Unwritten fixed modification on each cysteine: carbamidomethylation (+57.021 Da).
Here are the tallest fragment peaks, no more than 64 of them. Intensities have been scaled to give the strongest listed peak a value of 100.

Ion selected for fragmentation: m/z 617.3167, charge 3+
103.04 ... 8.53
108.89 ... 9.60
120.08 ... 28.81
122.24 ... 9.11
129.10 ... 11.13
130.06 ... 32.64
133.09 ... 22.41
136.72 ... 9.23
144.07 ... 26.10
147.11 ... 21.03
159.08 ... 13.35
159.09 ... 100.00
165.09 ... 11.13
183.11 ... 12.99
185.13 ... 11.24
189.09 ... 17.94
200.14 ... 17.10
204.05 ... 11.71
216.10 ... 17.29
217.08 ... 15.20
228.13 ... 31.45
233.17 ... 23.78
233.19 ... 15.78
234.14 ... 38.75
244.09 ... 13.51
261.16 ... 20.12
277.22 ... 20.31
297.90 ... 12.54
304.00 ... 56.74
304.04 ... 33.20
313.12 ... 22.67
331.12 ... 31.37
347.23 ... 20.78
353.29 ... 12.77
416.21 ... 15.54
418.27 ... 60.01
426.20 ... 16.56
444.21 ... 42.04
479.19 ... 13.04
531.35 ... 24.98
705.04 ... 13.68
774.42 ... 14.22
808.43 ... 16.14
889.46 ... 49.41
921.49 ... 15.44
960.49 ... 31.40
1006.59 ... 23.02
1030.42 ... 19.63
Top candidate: DTNIFLWADDQIALSK, probability 0.99
Modified residues: none
Intensity explained: 63%
Precursor neutral mass: 1848.928 Da
Residues the ladder does not order: D1-T2, F5-W7, D9-Q11
Peak assignments: 159.09 immonium W; 418.27 y4; 889.46 y8; 444.21 b4; 234.14 y2; 228.13 internal-NI; 960.49 y9; 331.12 b3; 120.08 immonium F; 531.35 y5; 233.17 internal-IF-CO; 313.12 b3-H2O; 147.11 y1; 347.23 y3; 261.16 internal-IF; 189.09 a2; 216.10 internal-TN; 200.14 internal-NI-CO; 426.20 b4-H2O; 808.43 y14-H2O(2+); 416.21 a4; 217.08 b2; 244.09 internal-DQ; 185.13 internal-IA; 129.10 y1-H2O

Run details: Taxonomy: Helicobacter cinaedi CCUG 18818 = ATCC BAA-847. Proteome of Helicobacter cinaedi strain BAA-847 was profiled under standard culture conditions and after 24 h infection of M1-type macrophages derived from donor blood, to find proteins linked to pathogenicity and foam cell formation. The sample: strain: ATCC BAA-847. Proteins were subjected to digestion with trypsin. The spectra were recorded on Q Exactive HF.